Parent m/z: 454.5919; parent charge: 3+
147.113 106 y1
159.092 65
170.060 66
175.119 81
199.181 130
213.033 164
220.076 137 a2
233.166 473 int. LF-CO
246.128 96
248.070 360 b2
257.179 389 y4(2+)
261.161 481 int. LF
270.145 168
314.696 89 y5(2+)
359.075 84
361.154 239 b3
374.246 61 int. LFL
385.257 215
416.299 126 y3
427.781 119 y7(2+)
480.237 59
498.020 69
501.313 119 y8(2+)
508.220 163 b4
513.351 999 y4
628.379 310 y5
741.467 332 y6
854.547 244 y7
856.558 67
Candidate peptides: {"SC[Carbamidomethyl]LFLLDPLRK": 0.99}
Formula: C62H104N16O16S
Precursor error: +0.1 ppm
Intensity explained: 79%
Neutral mass: 1360.754 Da
Stretches of unproven order: S1-C2, L9-R10

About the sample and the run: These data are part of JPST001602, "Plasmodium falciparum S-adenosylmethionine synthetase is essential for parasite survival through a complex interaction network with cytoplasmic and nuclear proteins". Recorded for this sample: organism: Plasmodium falciparum; strain: NF54; extract: streptavidin pull-down of biotinylated proteins; method: nanoLC-MS/MS Orbitrap Exploris 480 DDA positive mode. Proteins were digested with trypsin. Fragmentation | HCD.